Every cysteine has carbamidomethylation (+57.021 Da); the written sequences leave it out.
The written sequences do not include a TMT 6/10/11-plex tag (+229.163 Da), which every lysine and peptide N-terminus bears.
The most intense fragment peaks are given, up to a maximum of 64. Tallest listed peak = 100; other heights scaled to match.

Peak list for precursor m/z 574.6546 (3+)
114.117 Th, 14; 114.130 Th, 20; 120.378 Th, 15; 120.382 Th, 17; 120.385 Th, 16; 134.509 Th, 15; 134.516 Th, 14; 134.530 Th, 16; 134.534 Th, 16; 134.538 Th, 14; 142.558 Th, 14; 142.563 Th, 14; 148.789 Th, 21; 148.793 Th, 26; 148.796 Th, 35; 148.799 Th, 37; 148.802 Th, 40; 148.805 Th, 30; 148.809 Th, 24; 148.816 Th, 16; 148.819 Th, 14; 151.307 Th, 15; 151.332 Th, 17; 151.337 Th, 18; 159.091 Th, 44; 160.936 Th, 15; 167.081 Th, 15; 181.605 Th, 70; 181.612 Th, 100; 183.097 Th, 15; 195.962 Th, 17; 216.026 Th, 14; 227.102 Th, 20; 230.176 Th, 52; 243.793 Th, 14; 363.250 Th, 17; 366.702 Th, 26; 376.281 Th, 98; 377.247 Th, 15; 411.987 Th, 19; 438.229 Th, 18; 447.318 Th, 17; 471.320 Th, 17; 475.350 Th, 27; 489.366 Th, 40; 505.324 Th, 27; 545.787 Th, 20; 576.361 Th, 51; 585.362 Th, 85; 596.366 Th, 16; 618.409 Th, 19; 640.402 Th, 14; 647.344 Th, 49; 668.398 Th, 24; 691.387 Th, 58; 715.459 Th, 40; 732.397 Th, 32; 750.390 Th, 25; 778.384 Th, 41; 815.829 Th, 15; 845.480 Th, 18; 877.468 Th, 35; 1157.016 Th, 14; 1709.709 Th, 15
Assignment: IGANM[Oxidation]IWDAEK
Est. probability: 99%
Modifications: oxidation on M5
Precursor mass error: +11.4 ppm
Intensity explained: 28%
Cleavages seen: 8 of 10
Source protein: Cysteine synthase A (cysK, P0ABK6)
Taxon: Escherichia coli
Observed mass: 1720.942 Da
Order taken from the database: I1-A3
Peak assignments:
114.117 Th, 14 (n/a); 114.130 Th, 20 (n/a); 120.378 Th, 15 (n/a); 120.382 Th, 17 (n/a); 120.385 Th, 16 (n/a); 134.509 Th, 15 (n/a); 134.516 Th, 14 (n/a); 134.530 Th, 16 (n/a); 134.534 Th, 16 (n/a); 134.538 Th, 14 (n/a); 142.558 Th, 14 (n/a); 142.563 Th, 14 (n/a); 148.789 Th, 21 (n/a); 148.793 Th, 26 (n/a); 148.796 Th, 35 (n/a); 148.799 Th, 37 (n/a); 148.802 Th, 40 (n/a); 148.805 Th, 30 (n/a); 148.809 Th, 24 (n/a); 148.816 Th, 16 (n/a); 148.819 Th, 14 (n/a); 151.307 Th, 15 (n/a); 151.332 Th, 17 (n/a); 151.337 Th, 18 (n/a); 159.091 Th, 44 (imm W); 160.936 Th, 15 (n/a); 167.081 Th, 15 (n/a); 181.605 Th, 70 (n/a); 181.612 Th, 100 (n/a); 183.097 Th, 15 (n/a); 195.962 Th, 17 (n/a); 216.026 Th, 14 (n/a); 227.102 Th, 20 (n/a); 230.176 Th, 52 (n/a); 243.793 Th, 14 (n/a); 363.250 Th, 17 (n/a); 366.702 Th, 26 (n/a); 376.281 Th, 98 (y1); 377.247 Th, 15 (n/a); 411.987 Th, 19 (n/a); 438.229 Th, 18 (n/a); 447.318 Th, 17 (n/a); 471.320 Th, 17 (b3); 475.350 Th, 27 (n/a); 489.366 Th, 40 (n/a); 505.324 Th, 27 (y2); 545.787 Th, 20 (n/a); 576.361 Th, 51 (y3); 585.362 Th, 85 (b4); 596.366 Th, 16 (n/a); 618.409 Th, 19 (n/a); 640.402 Th, 14 (n/a); 647.344 Th, 49 (n/a); 668.398 Th, 24 (b5-CH4SO); 691.387 Th, 58 (y4); 715.459 Th, 40 (n/a); 732.397 Th, 32 (b5); 750.390 Th, 25 (n/a); 778.384 Th, 41 (n/a); 815.829 Th, 15 (n/a); 845.480 Th, 18 (b6); 877.468 Th, 35 (y5); 1157.016 Th, 14 (n/a); 1709.709 Th, 15 (n/a)

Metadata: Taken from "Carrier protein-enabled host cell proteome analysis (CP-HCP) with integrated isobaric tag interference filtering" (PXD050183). organism=Escherichia coli. Sample conditions: strain: DH5-alpha; material: cell lysate digest; medium: LB broth. The proteins had been digested by trypsin. Mass spectrometer Orbitrap Fusion, fragmentation HCD.